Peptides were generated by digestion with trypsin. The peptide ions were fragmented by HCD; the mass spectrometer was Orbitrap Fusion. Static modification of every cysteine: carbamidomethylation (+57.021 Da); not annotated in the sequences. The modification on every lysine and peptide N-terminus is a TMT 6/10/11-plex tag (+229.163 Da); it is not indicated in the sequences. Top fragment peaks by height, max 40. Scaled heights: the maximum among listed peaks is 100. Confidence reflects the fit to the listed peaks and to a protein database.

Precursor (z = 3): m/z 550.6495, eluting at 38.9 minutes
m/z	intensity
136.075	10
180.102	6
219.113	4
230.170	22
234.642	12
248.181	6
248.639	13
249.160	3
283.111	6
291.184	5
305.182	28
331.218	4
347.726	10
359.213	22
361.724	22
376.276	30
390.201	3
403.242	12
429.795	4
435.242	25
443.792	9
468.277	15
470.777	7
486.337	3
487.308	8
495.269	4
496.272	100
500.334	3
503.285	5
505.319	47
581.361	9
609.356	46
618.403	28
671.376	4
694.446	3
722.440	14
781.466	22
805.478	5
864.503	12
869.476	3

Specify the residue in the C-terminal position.
Lysine, K.

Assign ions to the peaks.
376.276	y(1) +K
505.319	y(2) +E
618.403	y(3) +L
781.466	y(4) +Y
359.213	b(1) +E
496.272	b(2) +H
248.639	b(2)^2
609.356	b(3) +L
305.182	b(3)^2
722.440	b(4) +L
361.724	b(4)^2
869.476	b(5) +M[Oxidation]
435.242	b(5)^2
487.308	y(2)-H2O
864.503	y(5)-CH4SO
805.478	b(5)-CH4SO
331.218	a(1)
468.277	a(2)
581.361	a(3)
694.446	a(4)
136.075	Y immonium
230.170	whole tag

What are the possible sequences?
EHLLM[Oxidation]YLEK (99%)

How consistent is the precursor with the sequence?
The deviation from the calculated m/z of 550.6494 is +0.2 ppm.